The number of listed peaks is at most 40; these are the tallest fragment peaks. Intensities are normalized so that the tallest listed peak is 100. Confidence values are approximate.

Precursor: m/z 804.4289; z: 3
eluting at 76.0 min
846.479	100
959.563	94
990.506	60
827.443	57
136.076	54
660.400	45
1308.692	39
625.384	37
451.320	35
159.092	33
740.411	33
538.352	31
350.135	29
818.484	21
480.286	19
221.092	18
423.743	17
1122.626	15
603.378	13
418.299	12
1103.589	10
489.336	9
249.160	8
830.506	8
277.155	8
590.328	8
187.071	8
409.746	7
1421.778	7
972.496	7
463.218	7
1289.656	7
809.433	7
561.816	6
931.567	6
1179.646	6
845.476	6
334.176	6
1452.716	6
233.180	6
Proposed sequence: (tmtpro)-LANGWIYGEIYSDSSK(tmtpro) (99%)
Monoisotopic mass: 2410.2666 Da
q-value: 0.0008
Protein's organism: Mus musculus
Measured neutral mass: 2410.265 Da
Order not fixed by the main ion series: none
Fragment ions:
136.076  imm Y
159.092  imm W
187.071  internal-GE
221.092  internal-YG
249.160  internal-IY-CO
277.155  internal-IY
334.176  internal-IYG
350.135  internal-YGE
418.299  b(1)
451.320  y(1)
463.218  internal-IYGE
489.336  b(2)
538.352  y(2)
603.378  b(3)
625.384  y(3)
660.400  b(4)
740.411  y(4)
809.433  y(5)-H2O
818.484  a(5)
827.443  y(5)
846.479  b(5)
931.567  a(6)
959.563  b(6)
972.496  y(6)-H2O
990.506  y(6)
1103.589  y(7)
1122.626  b(7)
1179.646  b(8)
1289.656  y(9)
1308.692  b(9)
1421.778  b(10)
1452.716  y(10)

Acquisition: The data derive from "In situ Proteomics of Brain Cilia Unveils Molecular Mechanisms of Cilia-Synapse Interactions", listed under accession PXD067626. The analysed material came from Mus musculus. The sample: extract: streptavidin-enriched biotinylated proteins; fraction: fraction 8. enzyme=trypsin. Which fragmentation method? HCD.